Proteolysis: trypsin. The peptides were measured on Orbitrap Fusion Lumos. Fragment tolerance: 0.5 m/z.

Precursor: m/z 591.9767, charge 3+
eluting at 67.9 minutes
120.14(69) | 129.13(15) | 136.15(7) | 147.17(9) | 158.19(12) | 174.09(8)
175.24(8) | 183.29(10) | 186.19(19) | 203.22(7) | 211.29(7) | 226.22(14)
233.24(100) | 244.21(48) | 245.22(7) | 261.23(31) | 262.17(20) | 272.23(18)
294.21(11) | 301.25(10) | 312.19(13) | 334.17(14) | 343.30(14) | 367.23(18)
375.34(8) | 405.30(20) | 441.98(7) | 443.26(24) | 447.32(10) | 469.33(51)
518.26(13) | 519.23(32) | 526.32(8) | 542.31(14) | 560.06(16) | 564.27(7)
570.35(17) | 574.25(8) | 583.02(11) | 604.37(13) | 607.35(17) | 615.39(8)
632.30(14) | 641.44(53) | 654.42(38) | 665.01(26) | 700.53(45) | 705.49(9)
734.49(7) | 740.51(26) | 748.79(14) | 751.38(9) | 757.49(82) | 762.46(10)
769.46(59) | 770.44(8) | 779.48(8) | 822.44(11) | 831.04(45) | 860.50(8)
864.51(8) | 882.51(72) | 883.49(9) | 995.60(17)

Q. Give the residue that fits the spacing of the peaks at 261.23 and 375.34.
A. Observed 114.11, residue mass 114.04, matched to asparagine (N).

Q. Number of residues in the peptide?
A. Residues: 15.

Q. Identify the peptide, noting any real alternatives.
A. IFNADW(+31.99)IIDGKPQPK, 0.90

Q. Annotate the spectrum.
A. 147.17 is y1; 244.21 is y2; 469.33 is y4; 654.42 is y6; 769.46 is y7; 882.51 is y8; 441.98 is y8++; 995.60 is y9; 607.35 is y10++; 405.30 is y10+++; 665.01 is y11++; 700.53 is y12++; 757.49 is y13++; 831.04 is y14++; 261.23 is b2; 375.34 is b3; 779.48 is b6; 129.13 is y1-H2O; 226.22 is y2-H2O; 864.51 is y8-H2O; 233.24 is a2; 120.14 is Imm-F; 770.44 is y7 isotope; 883.49 is y8 isotope

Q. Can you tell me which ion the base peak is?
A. m/z 233.24 is identified as a2, representing the first 2 residues (IF), charge 1+, minus CO.

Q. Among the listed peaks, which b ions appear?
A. b2, b3 and b6.